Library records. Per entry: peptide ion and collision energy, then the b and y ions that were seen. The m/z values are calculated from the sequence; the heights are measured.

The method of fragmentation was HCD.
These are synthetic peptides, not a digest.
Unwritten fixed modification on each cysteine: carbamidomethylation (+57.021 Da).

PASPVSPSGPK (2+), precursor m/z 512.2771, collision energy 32
147.113 51 y1
169.097 83 b2
243.140 5 y5^2+
244.166 61 y2
256.129 45 b3
301.187 5 y3
336.190 14 y7^2+
384.716 26 y8^2+
428.232 31 y9^2+
452.250 18 b5
485.272 43 y5
539.282 3 b6
572.304 32 y6
671.372 8 y7
723.367 2 b8
768.425 100 y8
780.389 5 b9
855.457 69 y9
877.441 3 b10
926.494 33 y10

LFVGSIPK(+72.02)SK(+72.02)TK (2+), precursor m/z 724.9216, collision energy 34
147.113 5 y1
248.160 5 y2
261.160 41 b2
360.228 2 b3
416.742 10 y6^2+
417.250 6 b4
448.277 5 y3
473.284 1 y7^2+
501.287 1 b9^2+
504.282 3 b5
535.309 14 y4
735.425 3 y5
832.477 100 y6
945.562 8 y7
1032.594 7 y8
1089.615 32 y9
1188.683 16 y10

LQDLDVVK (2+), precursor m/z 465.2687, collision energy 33
147.113 76 y1
242.150 29 b2
246.181 60 y2
345.250 34 y3
357.177 19 b3
460.277 26 y4
573.361 29 y5
688.388 100 y6
816.446 34 y7

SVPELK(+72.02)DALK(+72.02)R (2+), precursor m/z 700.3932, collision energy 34
175.119 82 y1
187.108 14 b2
284.160 10 b3
375.235 10 y2
413.203 7 b4
488.319 13 y3
494.295 8 y7^2+
559.356 22 y4
607.343 100 y9^2+
674.383 46 y5
874.499 48 y6
987.583 69 y7
1116.626 38 y8
1213.679 45 y9

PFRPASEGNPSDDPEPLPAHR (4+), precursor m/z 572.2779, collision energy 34
175.119 16 y1
240.638 17 y4^2+
245.128 2 b2
285.163 1 b5^2+
297.180 2 y5^2+
312.178 5 y2
328.679 2 b6^2+
345.706 8 y6^2+
383.215 7 y3
393.201 3 b7^2+
401.230 13 b3
421.711 6 b8^2+
458.754 3 y8^2+
478.733 23 b9^2+
480.268 100 y4
516.267 1 y9^2+
527.259 2 b10^2+
569.319 3 b5
570.775 1 b11^2+
593.352 7 y5
628.289 4 b12^2+
629.294 1 y18^3+
656.352 4 b6
665.823 3 y12^2+
685.802 19 b13^2+
690.405 93 y6
734.329 1 b14^2+
785.394 7 b7
798.850 4 b15^2+
819.447 5 y7
842.416 16 b8
916.500 15 y8
956.458 60 b9
1031.527 2 y9
1140.543 1 b11
1146.554 1 y10
1233.586 1 y11
1255.570 3 b12
1370.597 8 b13

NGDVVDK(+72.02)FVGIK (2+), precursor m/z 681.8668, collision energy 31
147.113 49 y1
260.197 9 y2
317.218 43 y3
416.287 19 y4
439.753 3 y7^2+
474.227 1 b8^2+
489.287 5 y8^2+
563.355 25 y5
596.335 1 y10^2+
600.262 2 b6
624.845 2 y11^2+
763.471 31 y6
878.498 93 y7
977.567 100 y8
1046.515 1 b9
1076.635 12 y9
1103.537 2 b10
1191.662 5 y10
1248.683 7 y11

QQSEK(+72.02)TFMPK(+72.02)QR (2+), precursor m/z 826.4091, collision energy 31
175.119 18 y1
257.124 20 b2
303.178 8 y2
344.156 6 b3
461.219 1 b7^2+
473.199 9 b4
503.294 3 y3
590.313 1 y8^2+
600.346 100 y4
654.834 1 y9^2+
673.315 1 b5
731.387 32 y5
762.380 1 y11^2+
774.363 1 b6
878.455 38 y6
921.431 1 b7
979.503 53 y7
1052.472 1 b8
1149.525 1 b9
1179.619 21 y8
1308.662 9 y9
1349.641 1 b10
1395.694 32 y10
1523.752 1 y11

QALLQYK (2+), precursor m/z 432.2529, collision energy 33
147.113 74 y1
200.103 11 b2
276.163 3 y4^2+
310.176 100 y2
313.187 6 b3
332.705 2 y5^2+
368.224 1 y6^2+
426.271 3 b4
438.235 37 y3
551.319 76 y4
664.403 38 y5
717.393 1 b6
735.440 13 y6

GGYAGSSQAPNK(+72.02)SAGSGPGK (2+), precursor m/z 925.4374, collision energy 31
147.113 5 y1
204.134 1 y2
278.114 28 b3
301.187 10 y3
349.151 9 b4
358.208 18 y4
406.172 8 b5
445.241 10 y5
493.204 3 b6
502.262 16 y6
536.275 7 y11^2+
571.794 1 y12^2+
573.299 11 y7
580.236 1 b7
660.331 12 y8
708.295 6 b8
779.332 18 b9
786.884 1 y17^2+
860.447 12 y9
974.490 4 y10
990.428 1 b11
1071.543 100 y11
1142.580 25 y12
1190.544 1 b12
1270.639 6 y13
1357.671 6 y14
1444.703 6 y15
1501.724 8 y16
1549.688 1 b17
1572.761 3 y17
1703.762 2 b19

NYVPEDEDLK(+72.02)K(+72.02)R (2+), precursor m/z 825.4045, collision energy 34
175.119 12 y1
278.114 28 b2
375.235 3 y2
377.182 24 b3
575.351 4 y3
637.317 14 y9^2+
688.435 11 y4
803.462 7 y5
932.505 10 y6
1047.532 15 y7
1176.574 9 y8
1273.627 100 y9
1372.695 6 y10

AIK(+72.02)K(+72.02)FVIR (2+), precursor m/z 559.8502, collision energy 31
175.119 37 y1
185.128 30 b2
288.203 16 y2
293.184 1 b4^2+
367.732 2 y5^2+
385.245 26 b3
387.271 18 y3
467.790 20 y6^2+
472.794 3 b7^2+
524.332 17 y7^2+
534.340 48 y4
585.361 1 b4
734.456 70 y5
831.497 3 b6
934.572 100 y6

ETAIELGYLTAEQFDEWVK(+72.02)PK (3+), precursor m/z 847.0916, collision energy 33
147.113 22 y1
231.098 5 b2
244.166 100 y2
302.135 26 b3
415.219 16 b4
444.282 91 y3
543.350 19 y4
544.261 8 b5
729.429 18 y5
858.472 16 y6
877.430 18 b8
973.499 41 y7
990.514 10 b9
1120.567 33 y8
1248.626 14 y9
1377.668 10 y10

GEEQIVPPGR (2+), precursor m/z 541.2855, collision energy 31
175.119 27 y1
187.071 22 b2
263.161 1 y5^2+
316.114 9 b3
329.193 8 y3
426.246 100 y4
444.173 6 b4
525.314 34 y5
557.257 4 b5
638.398 20 y6
656.325 6 b6
753.378 2 b7
766.457 9 y7
895.500 2 y8
907.452 1 b9

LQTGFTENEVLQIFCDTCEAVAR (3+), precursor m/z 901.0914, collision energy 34
175.119 92 y1
242.150 41 b2
246.156 22 y2
343.198 8 b3
345.224 11 y3
416.262 16 y4
461.208 6 y8^2+
545.304 100 y5
547.287 5 b5
705.335 12 y6
777.378 5 b7
806.383 42 y7
921.409 51 y8
1020.463 28 b9
1081.440 64 y9
1119.532 15 b10
1228.509 87 y10
1232.616 10 b11
1341.593 27 y11
1469.651 11 y12